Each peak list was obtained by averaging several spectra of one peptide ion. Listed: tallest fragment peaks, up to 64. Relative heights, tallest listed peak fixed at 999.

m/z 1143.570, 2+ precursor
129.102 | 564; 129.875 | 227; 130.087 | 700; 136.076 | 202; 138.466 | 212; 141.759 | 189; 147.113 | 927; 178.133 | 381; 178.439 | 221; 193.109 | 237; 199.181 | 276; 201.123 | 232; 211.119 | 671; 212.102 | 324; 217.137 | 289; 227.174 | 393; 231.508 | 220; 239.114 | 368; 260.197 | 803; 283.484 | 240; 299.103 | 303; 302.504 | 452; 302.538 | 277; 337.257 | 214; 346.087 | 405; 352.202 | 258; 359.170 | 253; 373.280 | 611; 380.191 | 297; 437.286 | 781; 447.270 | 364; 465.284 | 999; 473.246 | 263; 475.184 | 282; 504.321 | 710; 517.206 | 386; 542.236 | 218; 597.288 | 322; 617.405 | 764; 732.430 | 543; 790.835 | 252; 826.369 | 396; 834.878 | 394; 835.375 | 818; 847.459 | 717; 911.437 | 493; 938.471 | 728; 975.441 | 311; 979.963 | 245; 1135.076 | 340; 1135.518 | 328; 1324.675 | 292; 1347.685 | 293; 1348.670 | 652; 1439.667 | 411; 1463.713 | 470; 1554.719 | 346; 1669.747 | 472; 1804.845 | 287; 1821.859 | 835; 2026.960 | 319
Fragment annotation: 129.102 -> y1-H2O | 130.087 -> y1-NH3 | 147.113 -> y1 | 199.181 -> a2 | 211.119 -> int. TH-CO | 212.102 -> int. PN | 227.174 -> b2 | 239.114 -> int. TH | 260.197 -> y2 | 346.087 -> int. DN(deam)D | 352.202 -> int. ITH | 359.170 -> int. PNF | 373.280 -> y3 | 437.286 -> a4 | 447.270 -> b4-H2O | 465.284 -> b4 | 473.246 -> int. DIML | 475.184 -> int. N(deam)DIM | 504.321 -> y4 | 597.288 -> b11-H2O++ | 617.405 -> y5 | 732.430 -> y6 | 826.369 -> b15-H2O++ | 835.375 -> b15++ | 847.459 -> y7 | 911.437 -> y16++ | 938.471 -> b8 | 979.963 -> y17++ | 1135.076 -> precursor-NH3++ | 1324.675 -> b12 | 1348.670 -> y12 | 1439.667 -> b13 | 1463.713 -> y13 | 1554.719 -> b14 | 1669.747 -> b15 | 1804.845 -> y16-NH3 | 1821.859 -> y16 | 2026.960 -> b18
Peptide call: IITHPNFN(deam)GN(deam)TLDN(deam)DIMLIK
Chance of being right: 98%
Modifications: deamidation on N8, deamidation on N10 and deamidation on N14
Molecular formula: C101H160N24O34S
Monoisotopic mass: 2285.1250 Da
Bond coverage: 13 of 19

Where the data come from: The biological source of the sample is Escherichia coli. Fragmented by HCD.